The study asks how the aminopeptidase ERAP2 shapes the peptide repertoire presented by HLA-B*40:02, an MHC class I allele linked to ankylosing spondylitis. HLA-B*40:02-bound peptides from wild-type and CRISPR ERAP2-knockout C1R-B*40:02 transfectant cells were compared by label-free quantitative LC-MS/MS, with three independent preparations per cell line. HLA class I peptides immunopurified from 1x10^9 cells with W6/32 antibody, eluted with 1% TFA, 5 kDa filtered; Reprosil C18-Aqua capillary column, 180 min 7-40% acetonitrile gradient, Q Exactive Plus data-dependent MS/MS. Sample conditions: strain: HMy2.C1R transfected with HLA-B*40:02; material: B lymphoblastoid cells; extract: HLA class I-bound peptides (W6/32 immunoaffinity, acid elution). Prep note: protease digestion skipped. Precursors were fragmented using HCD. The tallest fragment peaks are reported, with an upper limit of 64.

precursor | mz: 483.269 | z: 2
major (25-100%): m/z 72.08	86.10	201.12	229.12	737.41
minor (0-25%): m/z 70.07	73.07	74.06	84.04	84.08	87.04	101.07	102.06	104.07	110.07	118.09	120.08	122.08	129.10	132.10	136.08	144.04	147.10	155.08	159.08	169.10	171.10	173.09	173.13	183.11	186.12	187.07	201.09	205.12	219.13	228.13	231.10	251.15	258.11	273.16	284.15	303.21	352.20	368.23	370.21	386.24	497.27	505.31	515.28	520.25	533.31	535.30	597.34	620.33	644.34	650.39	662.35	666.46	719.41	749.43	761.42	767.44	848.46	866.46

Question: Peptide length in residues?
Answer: 9 amino acid residues.

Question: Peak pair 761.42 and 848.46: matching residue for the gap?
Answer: The residue matching the gap of 87.04 is serine (S), residue mass 87.03.

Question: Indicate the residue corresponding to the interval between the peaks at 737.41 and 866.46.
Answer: Gap of 129.05 observed, consistent with residue mass 129.04 for glutamate (E).

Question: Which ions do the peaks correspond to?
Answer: 118.09: y1; 205.12: y2; 650.39: y6; 737.41: y7; 866.46: y8; 229.12: b2; 761.42: b7; 848.46: b8; 719.41: y7-H2O; 201.12: a2; 186.12: internal GK; 273.16: internal SGK; 386.24: internal SGKL; 72.08: Imm-V; 84.04: Imm-E-H2O; 84.08: Imm-K-NH3; 86.10: Imm-L/I; 102.06: Imm-E; 120.08: Imm-F

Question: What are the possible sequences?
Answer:
- VESGKLFSV, probability 0.90

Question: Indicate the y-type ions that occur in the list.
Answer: y1, y2, y6, y7 and y8.